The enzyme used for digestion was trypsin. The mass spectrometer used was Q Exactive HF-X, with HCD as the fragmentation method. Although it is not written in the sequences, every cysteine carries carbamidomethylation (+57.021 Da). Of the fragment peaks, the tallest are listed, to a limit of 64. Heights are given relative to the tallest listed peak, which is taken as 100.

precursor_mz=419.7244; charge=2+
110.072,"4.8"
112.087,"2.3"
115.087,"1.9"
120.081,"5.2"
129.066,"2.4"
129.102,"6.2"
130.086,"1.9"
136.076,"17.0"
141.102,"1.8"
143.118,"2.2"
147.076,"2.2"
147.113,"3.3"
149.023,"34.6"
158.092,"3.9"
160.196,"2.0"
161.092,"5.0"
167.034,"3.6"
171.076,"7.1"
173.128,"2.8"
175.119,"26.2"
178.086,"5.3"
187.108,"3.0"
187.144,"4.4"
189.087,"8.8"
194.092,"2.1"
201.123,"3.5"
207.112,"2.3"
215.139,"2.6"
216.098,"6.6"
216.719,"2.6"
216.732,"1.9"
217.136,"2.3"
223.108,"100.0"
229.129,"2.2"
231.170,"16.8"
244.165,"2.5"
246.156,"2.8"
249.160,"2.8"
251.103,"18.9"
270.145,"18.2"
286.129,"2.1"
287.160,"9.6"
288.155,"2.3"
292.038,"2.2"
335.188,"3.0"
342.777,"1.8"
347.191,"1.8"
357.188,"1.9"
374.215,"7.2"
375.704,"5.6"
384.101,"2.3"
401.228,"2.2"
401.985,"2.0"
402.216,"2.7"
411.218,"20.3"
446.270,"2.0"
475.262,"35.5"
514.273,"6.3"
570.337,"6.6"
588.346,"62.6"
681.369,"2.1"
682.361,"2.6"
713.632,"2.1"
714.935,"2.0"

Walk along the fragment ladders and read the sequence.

The precursor m/z of 419.7244 at charge 2+ translates to a neutral mass of 837.434 Da.

Take water plus a proton (19.018) as the start and read the y series from the C-terminus:
y1 175.119: +156.101 = R
y2 246.156: +71.037 = A
y3 374.215: +128.059 = Q
y4 475.262: +101.047 = T
y5 588.346: +113.084 = L/I
From the final y ion to the whole peptide (MH+): 250.10 = a gap consistent with S + Y

Together the steps give <250.10>LTQAR, with each open stretch written as its mass. Read L as L or I.

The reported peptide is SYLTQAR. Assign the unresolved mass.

- SY: calculated 250.095, observed 250.10
The whole peptide comes to 837.434 Da, against 837.434 measured.

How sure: confident, 98%
Explained peaks:
- 175.119: y1
- 246.156: y2
- 374.215: y3
- 475.262: y4
- 588.346: y5
- 251.103: b2
- 158.092: y1-NH3
- 229.129: y2-NH3
- 357.188: y3-NH3
- 570.337: y5-H2O
- 223.108: a2
- 187.144: internal LT-CO
- 215.139: internal LT
- 112.087: imm(R-NH3)
- 136.076: imm(Y)